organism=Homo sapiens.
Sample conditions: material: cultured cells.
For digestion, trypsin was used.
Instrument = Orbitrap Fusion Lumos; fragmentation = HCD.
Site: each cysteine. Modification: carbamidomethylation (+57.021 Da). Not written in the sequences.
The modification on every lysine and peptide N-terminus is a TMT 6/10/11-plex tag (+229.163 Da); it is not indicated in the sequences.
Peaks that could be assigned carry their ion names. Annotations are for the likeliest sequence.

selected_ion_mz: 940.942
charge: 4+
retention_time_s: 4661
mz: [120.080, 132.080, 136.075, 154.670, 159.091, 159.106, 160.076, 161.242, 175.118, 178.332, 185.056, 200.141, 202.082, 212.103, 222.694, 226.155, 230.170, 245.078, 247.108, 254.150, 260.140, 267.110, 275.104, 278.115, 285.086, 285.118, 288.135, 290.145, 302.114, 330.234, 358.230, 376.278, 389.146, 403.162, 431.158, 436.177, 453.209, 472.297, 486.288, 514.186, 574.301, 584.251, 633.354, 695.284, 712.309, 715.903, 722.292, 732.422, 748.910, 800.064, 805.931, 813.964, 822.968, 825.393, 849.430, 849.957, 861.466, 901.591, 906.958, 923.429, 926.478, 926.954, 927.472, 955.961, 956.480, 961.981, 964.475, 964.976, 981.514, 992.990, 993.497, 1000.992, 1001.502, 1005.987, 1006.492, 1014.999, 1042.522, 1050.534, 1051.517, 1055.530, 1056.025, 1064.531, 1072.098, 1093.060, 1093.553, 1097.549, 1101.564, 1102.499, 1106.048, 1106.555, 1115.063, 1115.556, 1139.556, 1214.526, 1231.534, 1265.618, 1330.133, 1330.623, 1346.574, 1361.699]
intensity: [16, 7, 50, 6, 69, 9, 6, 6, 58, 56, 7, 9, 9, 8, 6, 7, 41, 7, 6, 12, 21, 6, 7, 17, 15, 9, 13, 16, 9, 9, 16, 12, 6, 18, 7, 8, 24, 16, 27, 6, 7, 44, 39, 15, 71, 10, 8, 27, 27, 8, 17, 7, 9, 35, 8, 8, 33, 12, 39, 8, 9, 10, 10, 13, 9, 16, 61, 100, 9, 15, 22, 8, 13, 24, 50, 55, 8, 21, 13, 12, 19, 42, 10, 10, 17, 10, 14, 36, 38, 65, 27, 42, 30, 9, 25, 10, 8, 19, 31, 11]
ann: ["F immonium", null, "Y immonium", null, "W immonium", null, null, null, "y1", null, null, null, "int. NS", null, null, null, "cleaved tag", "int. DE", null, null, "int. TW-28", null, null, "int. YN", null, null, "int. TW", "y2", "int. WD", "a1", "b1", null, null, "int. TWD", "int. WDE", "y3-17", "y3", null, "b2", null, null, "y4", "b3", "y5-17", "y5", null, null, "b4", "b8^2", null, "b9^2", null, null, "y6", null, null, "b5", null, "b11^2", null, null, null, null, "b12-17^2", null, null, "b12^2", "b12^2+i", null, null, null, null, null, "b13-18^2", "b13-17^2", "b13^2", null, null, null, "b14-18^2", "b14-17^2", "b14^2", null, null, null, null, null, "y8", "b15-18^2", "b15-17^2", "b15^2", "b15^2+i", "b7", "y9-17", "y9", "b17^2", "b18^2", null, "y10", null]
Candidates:
1) QQFVEYDKNSDDTVTWDEYNIQMYDR (prob. 99%)
Modifications: only the fixed ones
Monoisotopic mass: 3759.7405 Da
Intensity explained: 73%
Bonds covered: 22 of 25
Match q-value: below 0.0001
Protein: Reticulocalbin-2 (RCN2, Q14257)
Order taken from the database: Y6-D7, S10-D11, Y19-N20